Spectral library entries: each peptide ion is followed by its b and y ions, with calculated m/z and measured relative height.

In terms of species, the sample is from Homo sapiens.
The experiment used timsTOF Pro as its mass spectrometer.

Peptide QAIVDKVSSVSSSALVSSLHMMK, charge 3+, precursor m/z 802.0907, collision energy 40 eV
1377.687 [1081] y(13)
1203.622 [2252] y(11)
1116.590 [2071] y(10)
1114.610 [4055] b(11)
1103.084 [4504] y(21)²⁺
1046.542 [2433] y(20)²⁺
1045.553 [5405] y(9)
1027.578 [3874] b(10)
997.008 [8017] y(19)²⁺
932.469 [3784] y(8)
930.010 [2793] b(19)²⁺
833.401 [9999] y(7)
754.446 [6938] b(7)
746.369 [4323] y(6)
736.901 [2433] b(15)²⁺
689.347 [2162] y(13)²⁺
680.359 [5493] b(14)²⁺
659.337 [1802] y(5)
655.377 [991] b(6)
645.831 [8559] y(12)²⁺
644.841 [6308] b(13)²⁺
602.315 [4504] y(11)²⁺
601.325 [5854] b(12)²⁺
558.799 [6396] y(10)²⁺
557.809 [7475] b(11)²⁺
546.253 [3154] y(4)
527.282 [901] b(5)
523.280 [6396] y(9)²⁺
514.293 [5493] b(10)²⁺
466.738 [5585] y(8)²⁺
412.255 [4504] b(4)
409.194 [6576] y(3)
328.192 [4956] b(6)²⁺
313.187 [7118] b(3)
278.153 [7294] y(2)

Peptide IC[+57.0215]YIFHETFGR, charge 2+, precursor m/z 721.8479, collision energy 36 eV
1329.604 [940] y(10)
1169.574 [2368] y(9)
1064.487 [1654] b(8)
1006.510 [2481] y(8)
963.439 [865] b(7)
893.426 [8983] y(7)
834.397 [2707] b(6)
746.358 [9662] y(6)
697.338 [902] b(5)
609.299 [4399] y(5)
550.269 [1128] b(4)
480.257 [4399] y(4)
437.185 [9926] b(3)
379.209 [1390] y(3)
274.122 [9999] b(2)

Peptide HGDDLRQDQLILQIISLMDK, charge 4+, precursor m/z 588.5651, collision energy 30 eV
1060.607 [3000] y(9)
706.380 [7001] y(6)
646.323 [9999] b(11)²⁺
593.296 [5571] y(5)
589.781 [9711] b(10)²⁺
533.239 [3000] b(9)²⁺
469.210 [3999] b(8)²⁺
425.142 [7997] b(4)
393.180 [7997] y(3)

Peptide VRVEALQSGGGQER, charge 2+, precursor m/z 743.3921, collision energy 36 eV
1230.607 [1571] y(12)
931.459 [5571] y(9)
883.500 [1571] b(8)
818.375 [3142] y(8)
796.468 [1857] b(7)
690.317 [6713] y(7)
668.409 [7001] b(6)
555.325 [1428] b(5)
489.242 [3857] y(4)
484.288 [9999] b(4)

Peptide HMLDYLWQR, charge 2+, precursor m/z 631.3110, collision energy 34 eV
1124.556 [3654] y(8)
1087.503 [2690] b(8)
993.515 [5380] y(7)
880.431 [3103] y(6)
773.365 [3654] b(6)
765.404 [2207] y(5)
660.281 [1861] b(5)
602.341 [2827] y(4)
497.218 [2759] b(4)
489.257 [2137] y(3)
382.191 [4550] b(3)
303.178 [5102] y(2)
269.107 [9999] b(2)

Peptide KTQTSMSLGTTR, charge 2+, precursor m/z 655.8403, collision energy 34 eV
1182.578 [1999] y(11)
953.472 [1817] y(9)
852.424 [8910] y(8)
765.392 [4362] y(7)
677.329 [7636] b(6)
547.320 [4726] y(5)
434.236 [9999] y(4)

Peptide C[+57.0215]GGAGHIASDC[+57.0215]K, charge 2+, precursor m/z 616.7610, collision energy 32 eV
1072.484 [2136] y(11)
1015.463 [971] y(10)
958.441 [4465] y(9)
926.378 [4563] b(10)
887.404 [4272] y(8)
830.383 [1165] y(7)
724.320 [4758] b(8)
693.324 [3786] y(6)
653.282 [3884] b(7)
580.240 [7768] y(5)
540.198 [9999] b(6)
509.202 [2330] y(4)
422.170 [5532] y(3)
307.143 [8153] y(2)
275.081 [4563] b(3)

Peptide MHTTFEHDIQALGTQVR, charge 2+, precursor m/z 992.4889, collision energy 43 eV
1513.776 [748] y(13)
1366.707 [3332] y(12)
1240.542 [3401] b(10)
1237.665 [2788] y(11)
1112.483 [2722] b(9)
1100.606 [2448] y(10)
999.399 [5576] b(8)
985.579 [3537] y(9)
884.372 [3674] b(7)
872.495 [2585] y(8)
747.313 [9999] b(6)
744.436 [5444] y(7)
673.399 [4829] y(6)
618.270 [1428] b(5)
560.315 [6869] y(5)
503.294 [1565] y(4)
471.202 [3742] b(4)
402.246 [3742] y(3)
370.154 [4626] b(3)
274.187 [1972] y(2)
269.107 [3130] b(2)

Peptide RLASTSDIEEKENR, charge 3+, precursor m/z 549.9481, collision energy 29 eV
1378.645 [690] y(12)
1220.575 [1723] y(10)
1119.528 [1655] y(9)
1102.537 [4758] b(10)
1032.496 [2690] y(8)
973.495 [828] b(9)
917.469 [3242] y(7)
844.452 [7655] b(8)
804.385 [5864] y(6)
746.368 [2895] y(13)²⁺
737.363 [3242] b(13)²⁺
731.368 [9242] b(7)
680.341 [2551] b(12)²⁺
675.342 [9999] y(5)
616.341 [3103] b(6)
610.791 [3862] y(10)²⁺
560.267 [3034] y(9)²⁺
551.772 [4414] b(10)²⁺
546.299 [2690] y(4)
529.309 [1793] b(5)
516.751 [3794] y(8)²⁺
459.238 [6000] y(7)²⁺
428.262 [2827] b(4)
418.204 [7377] y(3)
402.696 [5790] y(6)²⁺
341.230 [2690] b(3)
338.175 [7104] y(5)²⁺
289.162 [5585] y(2)

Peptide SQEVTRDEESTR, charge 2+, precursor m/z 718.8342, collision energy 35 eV
1262.550 [4057] b(11)
1161.502 [1739] b(10)
816.385 [5361] b(7)
736.311 [3479] y(6)
701.358 [9999] b(6)
621.284 [4638] y(5)
492.241 [6230] y(4)
363.199 [4782] y(3)
345.140 [7245] b(3)
276.167 [3332] y(2)

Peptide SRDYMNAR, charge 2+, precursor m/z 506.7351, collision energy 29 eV
838.351 [3051] b(7)
769.330 [5263] y(6)
767.314 [2420] b(6)
654.303 [2210] y(5)
653.271 [4526] b(5)
491.239 [6528] y(4)
360.199 [4526] y(3)
359.167 [8212] b(3)
246.156 [9999] y(2)

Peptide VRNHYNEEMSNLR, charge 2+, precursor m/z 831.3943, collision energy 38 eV
1155.510 [5854] y(9)
1042.470 [2439] b(8)
992.447 [3659] y(8)
784.385 [9999] b(6)
749.361 [6586] y(6)
670.342 [7558] b(5)
620.318 [7802] y(5)
489.278 [6830] y(4)

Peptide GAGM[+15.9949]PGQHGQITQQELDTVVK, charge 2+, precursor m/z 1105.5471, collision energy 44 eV
1458.780 [6713] y(13)
1050.479 [5000] b(11)
803.451 [4855] y(7)
674.408 [1571] y(6)
446.297 [9999] y(4)